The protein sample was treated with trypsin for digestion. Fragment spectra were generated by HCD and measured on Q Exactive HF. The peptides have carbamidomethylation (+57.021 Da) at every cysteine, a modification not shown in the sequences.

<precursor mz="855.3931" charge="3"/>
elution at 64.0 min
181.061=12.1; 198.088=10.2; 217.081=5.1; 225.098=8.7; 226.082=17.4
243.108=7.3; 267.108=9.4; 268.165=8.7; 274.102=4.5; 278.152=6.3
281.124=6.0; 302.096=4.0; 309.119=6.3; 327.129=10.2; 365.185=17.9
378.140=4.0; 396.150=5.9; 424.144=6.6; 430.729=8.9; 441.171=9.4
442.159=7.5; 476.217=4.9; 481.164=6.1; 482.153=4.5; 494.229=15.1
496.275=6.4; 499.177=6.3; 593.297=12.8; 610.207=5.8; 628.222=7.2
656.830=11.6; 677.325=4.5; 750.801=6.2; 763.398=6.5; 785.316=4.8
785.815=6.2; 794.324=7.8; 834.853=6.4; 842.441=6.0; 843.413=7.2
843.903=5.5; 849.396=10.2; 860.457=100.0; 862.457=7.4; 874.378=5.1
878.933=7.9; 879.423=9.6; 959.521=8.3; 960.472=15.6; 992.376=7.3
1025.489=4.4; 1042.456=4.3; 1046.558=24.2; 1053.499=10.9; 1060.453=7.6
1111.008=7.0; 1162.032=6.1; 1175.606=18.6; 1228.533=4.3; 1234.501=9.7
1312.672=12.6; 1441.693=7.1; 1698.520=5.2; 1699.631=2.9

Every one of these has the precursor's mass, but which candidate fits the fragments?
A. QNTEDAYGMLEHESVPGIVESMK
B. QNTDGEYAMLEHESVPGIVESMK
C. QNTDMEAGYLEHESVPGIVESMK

B = QNTDGEYAMLEHESVPGIVESMK.

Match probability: 0.99
What each peak is: 217.081 is internal TD, 225.098 is b2-H2O, 226.082 is b2-NH3, 243.108 is b2, 267.108 is internal EH, 268.165 is internal PGI, 274.102 is internal TDG, 278.152 is y2, 302.096 is internal DGE, 327.129 is b3-NH3, 365.185 is y3, 378.140 is internal EHE-H2O, 396.150 is internal EHE, 430.729 is y8++, 441.171 is b4-H2O, 442.159 is b4-NH3, 476.217 is y4-H2O, 494.229 is y4, 496.275 is internal PGIVE, 499.177 is b5-NH3, 593.297 is y5, 628.222 is b6-NH3, 656.830 is y12++, 750.801 is b13-H2O++, 763.398 is y7, 794.324 is b14-H2O++, 842.441 is y8-H2O, 843.413 is y15++, 849.396 is parent-H2O+++, 860.457 is y8, 878.933 is y16++, 959.521 is y9, 960.472 is y17++, 992.376 is b9-H2O, 1046.558 is y10, 1053.499 is y19++, 1111.008 is y20++, 1175.606 is y11, 1234.501 is b11-H2O, 1312.672 is y12, 1441.693 is y13